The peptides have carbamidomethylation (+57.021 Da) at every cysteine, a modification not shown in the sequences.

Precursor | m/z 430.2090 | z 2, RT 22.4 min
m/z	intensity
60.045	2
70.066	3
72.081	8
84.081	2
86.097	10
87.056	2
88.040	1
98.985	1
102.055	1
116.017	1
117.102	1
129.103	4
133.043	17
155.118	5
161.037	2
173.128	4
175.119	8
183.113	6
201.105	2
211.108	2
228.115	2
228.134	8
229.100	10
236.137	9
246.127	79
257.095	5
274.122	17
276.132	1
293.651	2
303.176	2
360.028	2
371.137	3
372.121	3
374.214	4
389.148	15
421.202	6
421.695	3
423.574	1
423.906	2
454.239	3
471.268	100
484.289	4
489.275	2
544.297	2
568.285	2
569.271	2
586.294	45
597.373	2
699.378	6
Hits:
  CLDPAQR (confidence 99%)
Elemental formula: C34H58N12O12S | Calculated mass: 858.4018 Da | Mass error: +1.9 ppm | Cleavages seen: 6 of 6 | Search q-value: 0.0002 | Precursor neutral mass: 858.403 Da
Annotation: {"175.12": "y1", "303.18": "y2", "374.21": "y3", "471.27": "y4", "236.14": "y4²⁺", "586.29": "y5", "293.65": "y5²⁺", "699.38": "y6", "274.12": "b2", "389.15": "b3", "454.24": "y4-NH3", "568.29": "y5-H2O", "569.27": "y5-NH3", "371.14": "b3-H2O", "133.04": "a1", "246.13": "a2", "421.20": "parent-H2O²⁺", "421.70": "parent-NH3²⁺", "70.07": "imm P", "86.10": "imm L/I", "88.04": "imm D"}

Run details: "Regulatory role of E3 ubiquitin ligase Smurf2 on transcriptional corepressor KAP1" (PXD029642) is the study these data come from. Taxonomy: Homo sapiens. Sample conditions: strain: HEK293T; material: cells; genotype: FLAG-KAP1 overexpression. Enzyme: trypsin. Fragment spectra were generated by HCD and measured on Q Exactive.